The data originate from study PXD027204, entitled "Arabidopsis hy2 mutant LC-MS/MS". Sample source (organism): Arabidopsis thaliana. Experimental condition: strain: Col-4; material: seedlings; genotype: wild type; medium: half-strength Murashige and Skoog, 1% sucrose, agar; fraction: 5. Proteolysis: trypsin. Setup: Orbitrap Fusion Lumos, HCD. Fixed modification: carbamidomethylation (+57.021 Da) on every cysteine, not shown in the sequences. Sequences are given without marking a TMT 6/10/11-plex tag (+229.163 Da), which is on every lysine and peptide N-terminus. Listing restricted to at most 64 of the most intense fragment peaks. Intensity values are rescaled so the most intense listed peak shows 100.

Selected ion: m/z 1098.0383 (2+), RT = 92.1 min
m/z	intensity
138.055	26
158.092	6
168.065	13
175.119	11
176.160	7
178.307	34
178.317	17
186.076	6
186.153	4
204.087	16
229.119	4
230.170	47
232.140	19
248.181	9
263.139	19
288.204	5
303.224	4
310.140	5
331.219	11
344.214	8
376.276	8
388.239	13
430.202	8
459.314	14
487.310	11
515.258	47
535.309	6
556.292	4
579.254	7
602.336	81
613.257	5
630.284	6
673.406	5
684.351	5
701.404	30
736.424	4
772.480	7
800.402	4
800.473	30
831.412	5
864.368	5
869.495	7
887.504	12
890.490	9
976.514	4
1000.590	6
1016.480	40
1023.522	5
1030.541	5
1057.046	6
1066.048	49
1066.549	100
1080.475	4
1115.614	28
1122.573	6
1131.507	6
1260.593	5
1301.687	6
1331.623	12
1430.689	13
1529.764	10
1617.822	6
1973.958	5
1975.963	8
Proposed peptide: TGVDVVSLDWTVDM(ox)AEGR, fairly high
Elemental formula: C91[13C]4H152N23[15N]O33S | Theoretical neutral mass: 2194.0779 Da | Mass error: -7.2 ppm | Intensity explained: 69% | Backbone bonds with an ion: 13 of 17 | Measured neutral mass: 2194.062 Da
Assignments: 175.119: y1, 232.140: y2, 579.254: y5, 1080.475: y9, 331.219: b1, 388.239: b2, 487.310: b3, 602.336: b4, 701.404: b5, 800.473: b6, 887.504: b7, 1000.590: b8, 1115.614: b9, 1301.687: b10, 158.092: y1-NH3, 515.258: y5-CH4SO, 630.284: y6-CH4SO, 1016.480: y9-CH4SO, 1131.507: y10-CH4SO, 1331.623: y12-CH4SO, 1430.689: y13-CH4SO, 1529.764: y14-CH4SO, 869.495: b7-H2O, 303.224: a1, 459.314: a3, 673.406: a5, 772.480: a6, 1066.048: prec-CH4SO^2, 230.170: tag ion, 1066.549: prec-CH4SO^2 13C